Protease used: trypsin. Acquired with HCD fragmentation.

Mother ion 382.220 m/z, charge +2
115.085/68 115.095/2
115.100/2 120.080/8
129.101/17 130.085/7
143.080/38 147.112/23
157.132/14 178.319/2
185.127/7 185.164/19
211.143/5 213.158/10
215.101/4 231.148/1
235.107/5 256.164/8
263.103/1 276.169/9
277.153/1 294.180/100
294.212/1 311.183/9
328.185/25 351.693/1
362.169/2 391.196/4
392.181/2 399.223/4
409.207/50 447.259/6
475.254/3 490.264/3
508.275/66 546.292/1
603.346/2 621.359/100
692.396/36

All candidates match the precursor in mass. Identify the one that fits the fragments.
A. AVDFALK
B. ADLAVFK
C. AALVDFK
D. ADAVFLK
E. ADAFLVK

C
Tally of matched b and y ions: 2 for A, 3 for B, 9 for C, 2 for D and 2 for E.

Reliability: 0.99
Marked peaks: 294.18 [y2]; 621.36 [y5]; 115.09 [a2]; 508.28 [y4]; 409.21 [y3]; 143.08 [b2]; 692.40 [y6]; 328.19 [internal LVD]; 147.11 [y1]; 185.16 [internal LV-CO]; 129.10 [y1-H2O]; 157.13 [internal AL-CO]; 213.16 [internal LV]; 311.18 [y5 2+]; 276.17 [y2-H2O]; 120.08 [immonium F]; 256.16 [b3]; 185.13 [internal AL]; 130.09 [y1-NH3]; 235.11 [internal DF-CO]; 399.22 [internal ALVD]; 391.20 [y3-H2O]; 215.10 [internal VD]; 475.25 [internal LVDF]; 490.26 [y4-H2O]; 603.35 [y5-H2O]; 392.18 [y3-NH3]; 362.17 [internal VDF]; 263.10 [internal DF]; 277.15 [y2-NH3]